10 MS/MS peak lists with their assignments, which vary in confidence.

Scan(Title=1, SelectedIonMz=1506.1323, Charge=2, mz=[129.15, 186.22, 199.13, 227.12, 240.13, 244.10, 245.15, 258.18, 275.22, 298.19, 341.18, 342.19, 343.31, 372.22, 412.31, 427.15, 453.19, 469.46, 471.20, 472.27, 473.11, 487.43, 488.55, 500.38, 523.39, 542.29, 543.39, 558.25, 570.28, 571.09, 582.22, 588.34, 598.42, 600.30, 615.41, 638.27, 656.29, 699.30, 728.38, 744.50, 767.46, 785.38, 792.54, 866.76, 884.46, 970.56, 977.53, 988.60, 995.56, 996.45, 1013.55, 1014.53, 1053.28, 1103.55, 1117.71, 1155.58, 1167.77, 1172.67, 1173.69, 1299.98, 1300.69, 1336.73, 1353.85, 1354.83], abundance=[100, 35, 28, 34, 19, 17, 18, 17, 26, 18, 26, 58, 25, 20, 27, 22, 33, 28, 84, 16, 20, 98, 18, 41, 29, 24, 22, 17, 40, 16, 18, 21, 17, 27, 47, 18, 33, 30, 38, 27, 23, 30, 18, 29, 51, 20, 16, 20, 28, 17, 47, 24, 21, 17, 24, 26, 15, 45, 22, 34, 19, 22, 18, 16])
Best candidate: EGKPEDEVEPEDEEKS[+79.9663]DEDEKPDKK as its M+1 isotope
Reliability: 0.99
Also possible: none found
Observed mass: 3010.250 Da (M+1 peak)
Stretches of unproven order: E1-P4, E5-D6, P10-S16, E18-D19, P22-D23
Labelled peaks: 275.22 is y2 +KK; 487.43 is y4 +PD; 615.41 is y5 +K; 744.50 is y6 +E; 988.60 is y8 +ED; 1103.55 is y9 +D; 412.31 is b4; 656.29 is b6 +ED; 785.38 is b7 +E; 884.46 is b8 +V; 1013.55 is b9 +E; 129.15 is y1-18; 258.18 is y2-17; 372.22 is y3-18; 598.42 is y5-17; 970.56 is y8-18; 1172.67 is y10-98; 1300.69 is y11-98; 298.19 is b3-17; 523.39 is b5-18; 638.27 is b6-18; 767.46 is b7-18; 995.56 is b9-18; 1299.98 is y21^2 or y22-98^2; 488.55 is y4 iso1; 1014.53 is b9 iso1; 1173.69 is y10-98 iso1

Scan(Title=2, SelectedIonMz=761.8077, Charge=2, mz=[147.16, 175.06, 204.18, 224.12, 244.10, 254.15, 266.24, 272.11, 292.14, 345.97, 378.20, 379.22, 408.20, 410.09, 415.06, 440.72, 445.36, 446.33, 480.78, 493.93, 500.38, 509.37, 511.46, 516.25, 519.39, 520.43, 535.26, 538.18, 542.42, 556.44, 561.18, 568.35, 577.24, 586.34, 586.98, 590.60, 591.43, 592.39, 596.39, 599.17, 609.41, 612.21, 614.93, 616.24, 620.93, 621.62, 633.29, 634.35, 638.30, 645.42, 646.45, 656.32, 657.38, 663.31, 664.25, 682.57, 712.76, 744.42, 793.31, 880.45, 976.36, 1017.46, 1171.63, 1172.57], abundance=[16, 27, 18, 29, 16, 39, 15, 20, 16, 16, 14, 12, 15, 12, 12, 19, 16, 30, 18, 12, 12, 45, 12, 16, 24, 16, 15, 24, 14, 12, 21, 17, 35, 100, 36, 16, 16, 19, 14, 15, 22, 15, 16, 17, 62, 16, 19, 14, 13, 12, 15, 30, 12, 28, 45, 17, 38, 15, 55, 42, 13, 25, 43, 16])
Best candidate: SPS[+79.9663]PGHSHGSYSSR
Reliability: 0.85
Also possible: S[+79.9663]PSPGHSHGSYSSR (0.10)
The site of the modification is ambiguous.
Error: +0.7 ppm
Observed mass: 1521.601 Da
Stretches of unproven order: S1-S3, P4-G5, S10-S13
Labelled peaks, taking the likeliest candidate: 175.06 is y1 +R; 599.17 is y5; 656.32 is y6 +G; 793.31 is y7 +H; 880.45 is y8 +S; 440.72 is y8^2; 1017.46 is y9 +H; 509.37 is y9^2; 1171.63 is y11 +PG; 586.34 is y11^2; 244.10 is y2-18; 638.30 is y6-18; 620.93 is y12-98^2; 254.15 is b3-98; 408.20 is b5-98; 712.76 is parent-98^2; 657.38 is y6 iso1; 1172.57 is y11 iso1

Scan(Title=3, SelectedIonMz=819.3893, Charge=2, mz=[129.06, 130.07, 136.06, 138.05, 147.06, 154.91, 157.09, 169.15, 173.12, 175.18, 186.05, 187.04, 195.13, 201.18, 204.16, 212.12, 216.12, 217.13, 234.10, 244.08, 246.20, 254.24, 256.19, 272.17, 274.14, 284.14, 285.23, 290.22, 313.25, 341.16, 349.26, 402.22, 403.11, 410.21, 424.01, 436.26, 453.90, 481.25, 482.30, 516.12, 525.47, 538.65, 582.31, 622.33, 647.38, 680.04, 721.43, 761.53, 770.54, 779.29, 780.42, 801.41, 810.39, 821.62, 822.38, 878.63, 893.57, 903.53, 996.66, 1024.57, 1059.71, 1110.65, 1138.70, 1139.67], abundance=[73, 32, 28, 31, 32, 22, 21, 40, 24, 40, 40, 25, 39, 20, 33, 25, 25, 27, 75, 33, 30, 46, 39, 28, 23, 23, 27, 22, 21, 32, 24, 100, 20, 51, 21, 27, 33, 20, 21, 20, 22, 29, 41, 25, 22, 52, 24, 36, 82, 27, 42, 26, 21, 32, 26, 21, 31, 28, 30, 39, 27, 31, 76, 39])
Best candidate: RPIS[+79.9663]ADSAIMNPASK
Reliability: 0.55
Also possible: RPISADS[+79.9663]AIMNPASK (0.40)
The site of the modification is ambiguous.
Observed mass: 1636.764 Da
Labelled peaks, taking the likeliest candidate: 147.06 is y1 +K; 234.10 is y2 +S; 402.22 is y4 +PA; 647.38 is y6 +MN; 254.24 is b2 +RP; 216.12 is y2-18; 217.13 is y2-17; 349.26 is b3-18; 436.26 is b4-98; 622.33 is b6-98; 780.42 is b8-98; 893.57 is b9-98; 1024.57 is b10-98; 129.06 is a1; 516.12 is y5 or b4-18; 770.54 is parent-98^2; 810.39 is parent-18^2; 403.11 is y4 iso1

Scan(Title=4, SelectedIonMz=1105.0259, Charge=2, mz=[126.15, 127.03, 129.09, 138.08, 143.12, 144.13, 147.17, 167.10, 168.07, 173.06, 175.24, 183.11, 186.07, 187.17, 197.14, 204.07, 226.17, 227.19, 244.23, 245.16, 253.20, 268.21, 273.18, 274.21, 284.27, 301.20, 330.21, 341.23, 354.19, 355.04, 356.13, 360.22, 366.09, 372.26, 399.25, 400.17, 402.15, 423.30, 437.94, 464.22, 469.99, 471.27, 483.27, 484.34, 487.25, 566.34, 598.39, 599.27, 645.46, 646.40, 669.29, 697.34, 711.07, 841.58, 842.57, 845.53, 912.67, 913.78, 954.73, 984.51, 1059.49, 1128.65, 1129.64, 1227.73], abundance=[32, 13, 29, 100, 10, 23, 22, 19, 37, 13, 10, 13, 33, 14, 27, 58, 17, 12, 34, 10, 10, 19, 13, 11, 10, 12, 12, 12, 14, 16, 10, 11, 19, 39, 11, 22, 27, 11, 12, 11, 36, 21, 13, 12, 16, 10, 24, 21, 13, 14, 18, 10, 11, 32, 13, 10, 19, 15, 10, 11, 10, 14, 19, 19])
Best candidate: unidentified
Observed mass: 2208.037 Da

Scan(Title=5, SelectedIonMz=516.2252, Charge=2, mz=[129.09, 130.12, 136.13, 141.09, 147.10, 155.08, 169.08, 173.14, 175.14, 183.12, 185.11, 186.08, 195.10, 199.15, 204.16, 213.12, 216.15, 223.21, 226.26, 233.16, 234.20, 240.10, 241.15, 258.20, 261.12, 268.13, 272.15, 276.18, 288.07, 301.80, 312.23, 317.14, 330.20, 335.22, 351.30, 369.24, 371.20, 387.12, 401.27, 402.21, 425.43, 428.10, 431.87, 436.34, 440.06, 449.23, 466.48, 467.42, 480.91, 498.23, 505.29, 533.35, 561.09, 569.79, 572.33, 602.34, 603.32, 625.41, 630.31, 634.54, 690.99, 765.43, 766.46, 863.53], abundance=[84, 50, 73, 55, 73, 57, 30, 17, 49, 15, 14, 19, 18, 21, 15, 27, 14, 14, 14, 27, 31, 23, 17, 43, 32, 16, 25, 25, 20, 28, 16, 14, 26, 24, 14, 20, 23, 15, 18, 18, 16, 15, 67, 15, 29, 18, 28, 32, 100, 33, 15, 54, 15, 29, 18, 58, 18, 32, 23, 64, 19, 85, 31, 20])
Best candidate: APYS[+79.9663]PTTSK
Reliability: 0.99
Also possible: none found
Error: -1.4 ppm
Observed mass: 1030.436 Da
Stretches of unproven order: Y3-S4
Labelled peaks: 147.10 is y1 +K; 234.20 is y2 +S; 335.22 is y3 +T; 436.34 is y4 +T; 533.35 is y5 +P; 863.53 is y7 +YS[+79.9663]; 480.91 is y8^2 +P; 169.08 is b2 +AP; 129.09 is y1-18; 216.15 is y2-18; 602.34 is y6-98; 765.43 is y7-98; 401.27 is b4-98; 498.23 is b5-98; 141.09 is a2; 467.42 is parent-98^2; 136.13 is immonium Y; 603.32 is y6-98 iso1; 766.46 is y7-98 iso1

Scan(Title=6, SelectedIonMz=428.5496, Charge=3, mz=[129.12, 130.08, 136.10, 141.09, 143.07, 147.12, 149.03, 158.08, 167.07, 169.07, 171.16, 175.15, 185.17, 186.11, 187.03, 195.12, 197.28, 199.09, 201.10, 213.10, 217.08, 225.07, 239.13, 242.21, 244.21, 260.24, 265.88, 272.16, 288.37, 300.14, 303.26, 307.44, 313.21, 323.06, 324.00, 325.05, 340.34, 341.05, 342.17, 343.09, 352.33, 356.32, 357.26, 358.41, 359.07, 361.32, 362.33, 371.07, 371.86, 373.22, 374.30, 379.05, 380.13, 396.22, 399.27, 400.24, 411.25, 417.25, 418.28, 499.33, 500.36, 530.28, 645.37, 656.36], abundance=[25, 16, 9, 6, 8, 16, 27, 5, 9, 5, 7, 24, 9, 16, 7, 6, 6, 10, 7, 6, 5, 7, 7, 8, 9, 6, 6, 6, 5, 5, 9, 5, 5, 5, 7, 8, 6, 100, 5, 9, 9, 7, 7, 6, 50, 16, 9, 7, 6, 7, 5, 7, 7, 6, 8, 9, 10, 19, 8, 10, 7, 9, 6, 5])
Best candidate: no reliable match
Observed mass: 1282.627 Da

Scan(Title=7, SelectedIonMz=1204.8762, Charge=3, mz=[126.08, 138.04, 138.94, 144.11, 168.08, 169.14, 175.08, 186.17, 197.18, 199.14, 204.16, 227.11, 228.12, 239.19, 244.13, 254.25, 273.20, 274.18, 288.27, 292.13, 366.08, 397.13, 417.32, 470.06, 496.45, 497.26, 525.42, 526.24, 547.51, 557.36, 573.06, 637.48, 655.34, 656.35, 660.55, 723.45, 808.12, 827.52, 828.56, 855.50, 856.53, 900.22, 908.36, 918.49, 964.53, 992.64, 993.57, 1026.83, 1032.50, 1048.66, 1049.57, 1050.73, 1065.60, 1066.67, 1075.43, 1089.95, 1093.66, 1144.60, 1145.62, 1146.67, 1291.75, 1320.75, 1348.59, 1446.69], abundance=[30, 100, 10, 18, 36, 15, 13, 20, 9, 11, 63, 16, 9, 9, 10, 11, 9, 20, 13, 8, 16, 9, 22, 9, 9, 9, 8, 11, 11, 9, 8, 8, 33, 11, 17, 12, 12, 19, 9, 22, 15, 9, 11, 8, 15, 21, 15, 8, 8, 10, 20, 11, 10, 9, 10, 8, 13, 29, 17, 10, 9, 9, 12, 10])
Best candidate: RPASGADSLHTPEPES[+79.9663]LSPGTPGFPEQEEDELR
Reliability: 0.45
Also possible: RPASGADSLHTPEPESLS[+79.9663]PGTPGFPEQEEDELR (0.35); RPASGADSLHTPEPESLSPGT[+79.9663]PGFPEQEEDELR (0.15)
The site of the modification is ambiguous.
Observed mass: 3611.607 Da
Labelled peaks, taking the likeliest candidate: 175.08 is y1 +R; 288.27 is y2 +L; 417.32 is y3 +E; 918.49 is y7; 1144.60 is y9 +PE; 573.06 is y9^2; 1348.59 is y11 +GF; 254.25 is b2 +RP; 655.34 is b7; 855.50 is b9 +SL; 992.64 is b10 +H; 1093.66 is b11 +T; 547.51 is b11^2; 660.55 is b13^2 +PE; 808.12 is b16-98^2; 827.52 is a9; 964.53 is a10; 1065.60 is a11; 1291.75 is y10 or a13; 656.35 is b7 iso1; 856.53 is b9 iso1; 993.57 is b10 iso1; 1145.62 is y9 iso1

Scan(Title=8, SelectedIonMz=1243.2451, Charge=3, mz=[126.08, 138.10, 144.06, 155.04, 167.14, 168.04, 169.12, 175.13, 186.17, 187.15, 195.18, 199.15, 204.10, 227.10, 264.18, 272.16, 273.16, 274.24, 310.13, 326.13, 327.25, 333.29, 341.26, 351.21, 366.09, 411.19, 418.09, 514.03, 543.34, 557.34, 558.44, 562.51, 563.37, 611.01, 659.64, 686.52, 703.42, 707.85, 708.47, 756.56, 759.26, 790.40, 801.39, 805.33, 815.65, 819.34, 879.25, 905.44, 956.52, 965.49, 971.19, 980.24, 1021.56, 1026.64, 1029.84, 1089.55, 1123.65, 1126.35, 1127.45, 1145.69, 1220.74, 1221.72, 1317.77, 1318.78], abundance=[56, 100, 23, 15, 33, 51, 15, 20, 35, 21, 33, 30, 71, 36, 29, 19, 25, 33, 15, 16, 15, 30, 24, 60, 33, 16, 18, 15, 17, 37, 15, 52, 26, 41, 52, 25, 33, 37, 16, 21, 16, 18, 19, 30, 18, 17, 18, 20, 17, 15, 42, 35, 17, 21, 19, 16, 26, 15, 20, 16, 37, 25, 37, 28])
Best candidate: no confident match
Observed mass: 3726.713 Da

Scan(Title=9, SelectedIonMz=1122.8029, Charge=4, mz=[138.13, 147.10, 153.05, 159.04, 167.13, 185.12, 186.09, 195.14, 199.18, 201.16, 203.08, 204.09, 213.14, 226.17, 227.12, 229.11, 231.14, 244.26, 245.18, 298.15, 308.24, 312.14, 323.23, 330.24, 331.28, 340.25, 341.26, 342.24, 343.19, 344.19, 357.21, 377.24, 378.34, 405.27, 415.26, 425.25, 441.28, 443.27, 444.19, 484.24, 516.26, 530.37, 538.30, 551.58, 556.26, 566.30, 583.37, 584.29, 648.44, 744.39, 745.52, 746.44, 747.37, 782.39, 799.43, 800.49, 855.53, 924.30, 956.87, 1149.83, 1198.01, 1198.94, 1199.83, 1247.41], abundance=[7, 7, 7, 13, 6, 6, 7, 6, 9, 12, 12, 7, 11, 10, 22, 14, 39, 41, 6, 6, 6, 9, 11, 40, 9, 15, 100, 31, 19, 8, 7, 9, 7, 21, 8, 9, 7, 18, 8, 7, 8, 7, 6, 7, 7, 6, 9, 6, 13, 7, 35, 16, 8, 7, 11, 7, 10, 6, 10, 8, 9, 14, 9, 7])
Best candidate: no peptide assigned
Observed mass: 4487.182 Da

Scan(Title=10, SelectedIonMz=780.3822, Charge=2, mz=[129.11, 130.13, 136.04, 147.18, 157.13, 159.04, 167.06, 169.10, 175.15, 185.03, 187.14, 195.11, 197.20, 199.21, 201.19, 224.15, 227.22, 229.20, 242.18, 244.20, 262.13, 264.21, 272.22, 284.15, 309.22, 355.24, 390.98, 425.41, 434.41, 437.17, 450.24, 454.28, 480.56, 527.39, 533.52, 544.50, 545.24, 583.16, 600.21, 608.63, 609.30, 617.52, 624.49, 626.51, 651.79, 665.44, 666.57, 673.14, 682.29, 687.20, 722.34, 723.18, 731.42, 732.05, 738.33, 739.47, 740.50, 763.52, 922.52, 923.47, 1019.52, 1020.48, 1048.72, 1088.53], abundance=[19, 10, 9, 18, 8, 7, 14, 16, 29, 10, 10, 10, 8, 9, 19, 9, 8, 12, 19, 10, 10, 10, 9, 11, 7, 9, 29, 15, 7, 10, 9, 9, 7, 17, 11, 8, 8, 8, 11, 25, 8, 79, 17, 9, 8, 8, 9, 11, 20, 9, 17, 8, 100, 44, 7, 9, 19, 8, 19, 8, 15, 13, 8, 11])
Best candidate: none found
Observed mass: 1558.750 Da

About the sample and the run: Sample source (organism): Mus musculus. What were the spectra measured on? Orbitrap Fusion Lumos. MS2 resolution: low (0.5 m/z tolerance).